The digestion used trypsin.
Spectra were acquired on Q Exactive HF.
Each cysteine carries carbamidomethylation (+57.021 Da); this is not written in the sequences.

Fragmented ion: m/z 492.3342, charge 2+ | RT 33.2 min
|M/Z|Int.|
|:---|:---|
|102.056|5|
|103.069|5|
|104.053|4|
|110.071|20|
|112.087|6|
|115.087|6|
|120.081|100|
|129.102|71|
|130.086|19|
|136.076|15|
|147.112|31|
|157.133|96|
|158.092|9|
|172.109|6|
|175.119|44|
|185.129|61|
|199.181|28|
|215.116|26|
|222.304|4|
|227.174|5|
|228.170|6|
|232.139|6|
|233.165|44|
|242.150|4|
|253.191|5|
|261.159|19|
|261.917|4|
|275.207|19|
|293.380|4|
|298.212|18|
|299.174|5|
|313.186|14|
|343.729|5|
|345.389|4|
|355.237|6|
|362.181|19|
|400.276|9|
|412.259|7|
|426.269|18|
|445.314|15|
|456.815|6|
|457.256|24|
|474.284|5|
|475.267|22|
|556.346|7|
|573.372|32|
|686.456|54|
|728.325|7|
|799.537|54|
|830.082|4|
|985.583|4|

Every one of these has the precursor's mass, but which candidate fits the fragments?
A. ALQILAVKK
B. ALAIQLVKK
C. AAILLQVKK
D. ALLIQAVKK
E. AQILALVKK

Answer: D
Matching b and y ions: 9 for A, 6 for B, 3 for C, 11 for D and 5 for E.

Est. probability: 0.99
Labelled peaks: 129.10 is y1-18, 130.09 is y1-17, 147.11 is y1, 157.13 is a2, 185.13 is b2, 199.18 is int(LL-28), 227.17 is int(LL), 228.17 is int(VK), 242.15 is int(IQ), 275.21 is y2, 298.21 is b3, 299.17 is int(QAV), 313.19 is int(IQA), 343.73 is y6^2+, 400.28 is y7^2+, 426.27 is int(LIQA), 445.31 is y4, 456.82 is y8^2+, 556.35 is y5-17, 573.37 is y5, 686.46 is y6, 799.54 is y7